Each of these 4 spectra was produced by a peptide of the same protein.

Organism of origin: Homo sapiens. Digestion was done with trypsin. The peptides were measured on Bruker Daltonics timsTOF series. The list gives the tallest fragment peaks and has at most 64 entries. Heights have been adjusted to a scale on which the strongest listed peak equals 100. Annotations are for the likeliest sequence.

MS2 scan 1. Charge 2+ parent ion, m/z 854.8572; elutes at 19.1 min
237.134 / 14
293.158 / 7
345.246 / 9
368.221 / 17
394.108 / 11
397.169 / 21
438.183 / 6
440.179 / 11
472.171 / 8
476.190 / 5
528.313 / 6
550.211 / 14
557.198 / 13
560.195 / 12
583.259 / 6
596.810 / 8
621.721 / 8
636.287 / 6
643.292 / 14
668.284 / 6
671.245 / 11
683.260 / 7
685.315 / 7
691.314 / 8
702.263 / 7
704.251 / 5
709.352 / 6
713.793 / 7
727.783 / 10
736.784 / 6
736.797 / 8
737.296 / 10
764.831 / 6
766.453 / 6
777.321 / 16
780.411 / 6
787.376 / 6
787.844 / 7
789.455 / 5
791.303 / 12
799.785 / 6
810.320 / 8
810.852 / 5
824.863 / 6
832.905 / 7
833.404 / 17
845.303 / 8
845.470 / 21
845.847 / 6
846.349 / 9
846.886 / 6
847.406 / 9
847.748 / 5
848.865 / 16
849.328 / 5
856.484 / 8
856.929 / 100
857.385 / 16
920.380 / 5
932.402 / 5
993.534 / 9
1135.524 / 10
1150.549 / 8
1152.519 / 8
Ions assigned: y_5 at 643.292; y_10 at 1152.519; y_12^2 +C[Carbamidomethyl]C[Carbamidomethyl] at 736.797; b_2 +VH at 237.134; b_3 +C[Carbamidomethyl] at 397.169; b_4 +C[Carbamidomethyl] at 557.198; b_6 +PH at 791.303; b_11^2 at 671.245; b_12^2 +L at 727.783; b_13^2 +V at 777.321; parent-H2O^2 at 845.847; parent-NH3^2 at 846.349; y_12^2+i at 737.296
Putative IDs:
- VHC[Carbamidomethyl]C[Carbamidomethyl]PHGAFC[Carbamidomethyl]DLVH (firm)

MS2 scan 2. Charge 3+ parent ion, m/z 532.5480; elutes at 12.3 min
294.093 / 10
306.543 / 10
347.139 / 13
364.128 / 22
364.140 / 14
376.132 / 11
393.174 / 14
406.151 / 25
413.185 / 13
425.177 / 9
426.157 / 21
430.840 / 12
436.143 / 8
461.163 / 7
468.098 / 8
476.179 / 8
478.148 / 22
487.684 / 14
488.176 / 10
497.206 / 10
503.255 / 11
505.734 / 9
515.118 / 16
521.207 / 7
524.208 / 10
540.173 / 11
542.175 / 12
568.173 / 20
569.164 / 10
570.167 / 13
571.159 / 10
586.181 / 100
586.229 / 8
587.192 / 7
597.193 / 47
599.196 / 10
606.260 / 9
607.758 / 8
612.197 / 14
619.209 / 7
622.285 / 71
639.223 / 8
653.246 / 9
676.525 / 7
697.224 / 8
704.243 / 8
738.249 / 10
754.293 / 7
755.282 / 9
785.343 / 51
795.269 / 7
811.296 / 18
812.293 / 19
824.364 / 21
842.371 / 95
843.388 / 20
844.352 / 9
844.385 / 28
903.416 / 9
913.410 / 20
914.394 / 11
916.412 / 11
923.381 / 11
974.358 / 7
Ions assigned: y_5 at 622.285; y_6 +Y at 785.343; y_6^2 at 393.174; y_7 +G at 842.371; y_8 +A at 913.410; y_9^2 +P at 505.734; b_3 +QHC[Carbamidomethyl] at 426.157; b_4 +C[Carbamidomethyl] at 586.181; b_7 +PAG at 811.296; b_7^2 at 406.151; b_8 +Y at 974.358; b_8^2 at 487.684; y_7-H2O at 824.364; b_4-H2O at 568.173; b_4-NH3 at 569.164; internal TC[Carbamidomethyl]N[Deamidated]V at 476.179; internal YTC[Carbamidomethyl]N[Deamidated] at 540.173; b_7+i at 812.293
Putative IDs:
- QHC[Carbamidomethyl]C[Carbamidomethyl]PAGYTC[Carbamidomethyl]N[Deamidated]VK (good)

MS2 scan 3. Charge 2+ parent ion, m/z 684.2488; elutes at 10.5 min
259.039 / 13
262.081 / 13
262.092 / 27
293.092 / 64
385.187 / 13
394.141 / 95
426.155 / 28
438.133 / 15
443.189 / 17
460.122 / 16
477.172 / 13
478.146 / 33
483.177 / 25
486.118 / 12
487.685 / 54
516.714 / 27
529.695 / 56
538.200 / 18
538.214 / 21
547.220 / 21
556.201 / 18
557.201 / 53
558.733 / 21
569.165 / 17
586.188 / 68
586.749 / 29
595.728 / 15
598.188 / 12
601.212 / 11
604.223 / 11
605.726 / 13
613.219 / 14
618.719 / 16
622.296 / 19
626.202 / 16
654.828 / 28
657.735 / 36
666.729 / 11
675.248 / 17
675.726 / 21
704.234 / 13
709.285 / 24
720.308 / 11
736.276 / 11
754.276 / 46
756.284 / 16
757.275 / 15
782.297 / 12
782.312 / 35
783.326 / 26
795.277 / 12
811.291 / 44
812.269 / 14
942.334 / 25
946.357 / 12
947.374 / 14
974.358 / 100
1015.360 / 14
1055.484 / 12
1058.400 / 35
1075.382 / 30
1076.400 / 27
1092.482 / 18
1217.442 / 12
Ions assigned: y_2 +C[Carbamidomethyl]N at 293.092; y_3 +T at 394.141; y_4 +Y at 557.201; y_7 +PAG at 782.312; y_8 +C[Carbamidomethyl] at 942.334; b_3 +QHC[Carbamidomethyl] at 426.155; b_4 +C[Carbamidomethyl] at 586.188; b_6 +PA at 754.276; b_7 +G at 811.291; b_8 +Y at 974.358; b_8^2 at 487.685; b_9^2 +T at 538.214; b_4-NH3 at 569.165; b_6-H2O at 736.276; b_9-NH3 at 1058.400; b_9-NH3^2 at 529.695; b_10-H2O at 1217.442; parent-H2O^2 at 675.248; parent-NH3^2 at 675.726
Putative IDs:
- QHC[Carbamidomethyl]C[Carbamidomethyl]PAGYTC[Carbamidomethyl]N (firm)

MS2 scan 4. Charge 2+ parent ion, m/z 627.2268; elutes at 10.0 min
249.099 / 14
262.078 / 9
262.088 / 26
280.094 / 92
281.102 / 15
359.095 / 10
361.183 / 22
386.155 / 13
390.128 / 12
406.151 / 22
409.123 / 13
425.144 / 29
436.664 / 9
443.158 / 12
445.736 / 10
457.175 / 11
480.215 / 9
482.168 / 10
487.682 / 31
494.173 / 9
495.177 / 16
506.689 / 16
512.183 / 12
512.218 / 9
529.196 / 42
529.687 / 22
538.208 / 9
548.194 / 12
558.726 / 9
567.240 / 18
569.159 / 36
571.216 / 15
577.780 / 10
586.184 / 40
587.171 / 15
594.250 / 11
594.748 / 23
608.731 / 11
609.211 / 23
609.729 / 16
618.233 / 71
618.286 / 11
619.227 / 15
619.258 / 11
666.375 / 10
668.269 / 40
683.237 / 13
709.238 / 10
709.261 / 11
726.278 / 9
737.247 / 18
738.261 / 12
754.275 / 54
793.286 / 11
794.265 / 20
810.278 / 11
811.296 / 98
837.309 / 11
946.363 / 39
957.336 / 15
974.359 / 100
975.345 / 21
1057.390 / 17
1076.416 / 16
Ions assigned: y_2 +TC[Carbamidomethyl] at 280.094; y_3 +Y at 443.158; y_5 +AG at 571.216; y_6 +P at 668.269; b_4 at 586.184; b_5 +P at 683.237; b_6 +A at 754.275; b_7 +G at 811.296; b_7^2 at 406.151; b_8 +Y at 974.359; b_8^2 at 487.682; b_9^2 +T at 538.208; y_2-H2O at 262.088; y_3-H2O at 425.144; y_4-H2O at 482.168; b_2-NH3 at 249.099; b_3-NH3 at 409.123; b_4-NH3 at 569.159; b_6-NH3 at 737.247; b_7-H2O at 793.286; b_7-NH3 at 794.265; b_8-NH3 at 957.336; b_9-H2O at 1057.390; b_9-H2O^2 at 529.196; b_9-NH3^2 at 529.687; a_6 at 726.278; a_8 at 946.363
Putative IDs:
- QHC[Carbamidomethyl]C[Carbamidomethyl]PAGYTC[Carbamidomethyl] (firm)

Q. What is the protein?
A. Progranulin (GRN, P28799).

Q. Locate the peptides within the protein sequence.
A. VHCCPHGAFCDLVH (162-175), QHCCPAGYTC (479-488), QHCCPAGYTCN (479-489), QHCCPAGYTCNVK (479-491).

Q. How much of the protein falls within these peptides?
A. They cover 5% of the protein, 27 of its 593 residues.